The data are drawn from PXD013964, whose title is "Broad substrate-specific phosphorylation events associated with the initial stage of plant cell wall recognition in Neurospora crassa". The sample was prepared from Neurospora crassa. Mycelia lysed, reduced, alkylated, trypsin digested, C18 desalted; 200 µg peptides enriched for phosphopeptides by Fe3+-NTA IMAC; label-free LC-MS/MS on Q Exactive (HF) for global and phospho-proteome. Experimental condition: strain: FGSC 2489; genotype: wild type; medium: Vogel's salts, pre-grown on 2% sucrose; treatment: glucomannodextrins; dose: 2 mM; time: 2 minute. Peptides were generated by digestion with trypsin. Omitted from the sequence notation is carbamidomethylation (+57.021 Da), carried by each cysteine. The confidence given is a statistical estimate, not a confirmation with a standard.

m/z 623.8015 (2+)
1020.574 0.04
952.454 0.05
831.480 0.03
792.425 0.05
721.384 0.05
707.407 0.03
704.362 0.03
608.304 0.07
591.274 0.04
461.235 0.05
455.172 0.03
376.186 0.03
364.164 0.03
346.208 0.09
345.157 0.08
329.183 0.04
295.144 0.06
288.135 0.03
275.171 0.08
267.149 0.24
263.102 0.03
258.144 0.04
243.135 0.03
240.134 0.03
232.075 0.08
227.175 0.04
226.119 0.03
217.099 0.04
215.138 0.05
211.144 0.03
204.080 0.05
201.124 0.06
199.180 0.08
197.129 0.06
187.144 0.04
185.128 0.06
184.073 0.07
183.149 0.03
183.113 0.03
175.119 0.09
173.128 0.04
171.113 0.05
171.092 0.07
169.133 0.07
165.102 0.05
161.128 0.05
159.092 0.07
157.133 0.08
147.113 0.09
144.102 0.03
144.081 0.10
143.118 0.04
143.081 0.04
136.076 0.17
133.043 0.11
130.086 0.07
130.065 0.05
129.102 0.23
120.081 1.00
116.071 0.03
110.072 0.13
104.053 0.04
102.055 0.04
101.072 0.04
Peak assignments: none
Best candidate: unassigned
Neutral mass: 1245.588 Da